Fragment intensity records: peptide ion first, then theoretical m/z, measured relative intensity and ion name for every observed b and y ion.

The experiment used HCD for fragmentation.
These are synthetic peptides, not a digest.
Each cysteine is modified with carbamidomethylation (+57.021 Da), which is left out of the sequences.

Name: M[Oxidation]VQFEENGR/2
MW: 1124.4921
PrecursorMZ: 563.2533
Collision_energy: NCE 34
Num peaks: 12
175.119 21 y1
232.140 17 y2
238.117 7 y4^2+
247.111 19 b2
346.183 21 y3
375.170 26 b3
376.172 4 y6^2+
475.226 34 y4
604.269 40 y5
751.337 98 y6
879.396 100 y7
978.464 15 y8

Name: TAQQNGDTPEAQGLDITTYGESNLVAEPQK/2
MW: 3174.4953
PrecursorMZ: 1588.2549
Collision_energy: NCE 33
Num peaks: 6
372.224 100 y3
572.304 30 y5
671.372 15 y6
1171.595 39 y11
1334.659 17 y12
1435.706 20 y13

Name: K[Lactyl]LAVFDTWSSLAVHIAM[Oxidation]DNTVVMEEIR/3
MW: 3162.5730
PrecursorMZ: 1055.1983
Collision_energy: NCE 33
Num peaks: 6
175.119 100 y1
288.203 66 y2
314.207 61 b2
385.245 13 b3
1033.535 24 b8
1205.583 20 y10

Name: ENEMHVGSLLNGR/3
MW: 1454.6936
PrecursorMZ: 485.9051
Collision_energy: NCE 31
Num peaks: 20
175.119 24 y1
232.140 6 y2
244.093 7 b2
286.679 1 y5^2+
330.195 1 y6^2+
346.183 100 y3
459.267 79 y4
476.770 25 y9^2+
499.224 1 b9^2+
542.290 6 y10^2+
572.352 14 y5
606.811 3 y11^2+
659.383 14 y6
663.833 7 y12^2+
716.405 25 y7
740.303 1 b6
797.325 4 b7
815.473 4 y8
952.532 2 y9
1083.573 1 y10

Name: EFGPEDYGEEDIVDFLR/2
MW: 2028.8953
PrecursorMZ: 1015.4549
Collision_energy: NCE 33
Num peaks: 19
175.119 33 y1
277.118 3 b2
288.203 11 y2
431.193 5 b4
435.271 58 y3
550.298 25 y4
649.367 24 y5
762.451 36 y6
838.325 4 b7
848.889 6 y14^2+
877.478 18 y7
1006.520 39 y8
1135.563 19 y9
1192.584 100 y10
1355.648 51 y11
1470.675 32 y12
1599.717 12 y13
1696.770 6 y14
1753.792 4 y15

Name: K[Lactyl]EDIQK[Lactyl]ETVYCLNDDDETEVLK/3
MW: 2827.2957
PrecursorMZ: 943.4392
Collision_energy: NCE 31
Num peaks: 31
147.113 67 y1
260.197 59 y2
330.166 64 b2
359.265 30 y3
417.216 2 y7^2+
443.729 60 b6^2+
445.193 55 b3
488.308 24 y4
508.251 23 b7^2+
558.277 55 b4
558.775 34 b8^2+
589.356 25 y5
608.309 4 b9^2+
645.807 1 y11^2+
686.336 76 b5
689.840 1 b10^2+
718.398 15 y6
807.354 1 y13^2+
833.425 30 y7
886.452 43 b6
948.452 38 y8
1015.494 24 b7
1063.479 44 y9
1071.991 1 y17^2+
1116.542 24 b8
1171.005 1 b18^2+
1177.522 100 y10
1215.610 21 b9
1285.060 1 b20^2+
1290.606 47 y11
1378.674 8 b10

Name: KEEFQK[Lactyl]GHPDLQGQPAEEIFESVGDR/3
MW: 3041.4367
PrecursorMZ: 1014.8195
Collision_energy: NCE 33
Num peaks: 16
175.119 75 y1
258.145 20 b2
533.268 32 y5
634.799 30 b10^2+
662.310 27 y6
662.314 27 b5
809.379 25 y7
847.910 17 b14^2+
922.463 22 y8
945.447 100 y17^2+
1056.511 53 b8
1180.548 16 y10
1251.585 20 y11
1348.638 98 y12
1348.646 98 b23^2+
1889.888 28 y17

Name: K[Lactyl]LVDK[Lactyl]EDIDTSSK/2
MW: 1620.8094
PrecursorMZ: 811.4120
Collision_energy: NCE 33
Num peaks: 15
147.113 46 y1
234.145 16 y2
314.207 100 b2
321.177 14 y3
413.276 47 b3
422.225 55 y4
528.303 15 b4
537.251 54 y5
650.336 32 y6
765.362 49 y7
894.405 57 y8
1094.521 54 y9
1209.548 97 y10
1308.617 93 y11
1421.701 16 y12

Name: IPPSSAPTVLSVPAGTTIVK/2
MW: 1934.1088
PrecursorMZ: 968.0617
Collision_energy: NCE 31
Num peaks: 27
147.113 20 y1
211.144 48 b2
246.181 22 y2
308.197 3 b3
359.265 4 y3
395.229 7 b4
460.313 7 y4
553.298 28 b6
561.361 5 y5
618.382 4 y6
689.419 1 y7
691.916 1 y14^2+
751.398 1 b8
786.472 55 y8
850.467 12 b9
862.993 6 y18^2+
885.540 7 y9
911.520 100 y19^2+
963.551 6 b10
972.572 13 y10
1050.583 2 b11
1085.656 16 y11
1149.651 6 b12
1285.773 6 y13
1382.825 42 y14
1453.862 8 y15
1724.979 27 y18

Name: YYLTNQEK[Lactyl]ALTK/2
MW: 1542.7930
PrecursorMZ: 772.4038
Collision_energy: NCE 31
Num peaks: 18
147.113 100 y1
248.160 11 y2
327.134 63 b2
361.245 16 y3
381.224 5 y6^2+
432.282 12 y4
440.218 4 b3
541.266 15 b4
552.798 5 y9^2+
609.340 1 y10^2+
632.398 11 y5
655.309 16 b5
690.872 4 y11^2+
761.440 10 y6
889.499 12 y7
1003.542 25 y8
1104.589 25 y9
1217.674 18 y10

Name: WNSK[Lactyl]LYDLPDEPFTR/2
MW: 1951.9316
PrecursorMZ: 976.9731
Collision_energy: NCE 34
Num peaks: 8
175.119 100 y1
301.130 12 b2
520.288 28 y4
649.330 31 y5
861.410 25 y7
974.494 26 y8
1089.521 19 y9
1252.584 36 y10

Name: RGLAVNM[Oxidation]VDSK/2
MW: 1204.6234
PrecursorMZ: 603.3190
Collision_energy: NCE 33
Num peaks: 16
147.113 39 y1
234.145 100 y2
249.163 4 b5^2+
298.141 2 y5^2+
306.185 8 b6^2+
349.172 25 y3
379.703 15 b7^2+
398.251 8 b4
448.240 5 y4
497.319 19 b5
611.362 33 b6
758.398 17 b7
808.387 5 y7
857.466 12 b8
972.493 49 b9
1059.525 11 b10

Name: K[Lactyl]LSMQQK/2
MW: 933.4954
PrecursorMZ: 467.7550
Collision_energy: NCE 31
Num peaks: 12
147.113 12 y1
266.644 1 b4^2+
275.171 11 y2
314.207 15 b2
401.239 11 b3
403.230 5 y3
532.280 2 b4
534.270 10 y4
621.302 100 y5
660.339 3 b5
734.387 29 y6
788.397 1 b6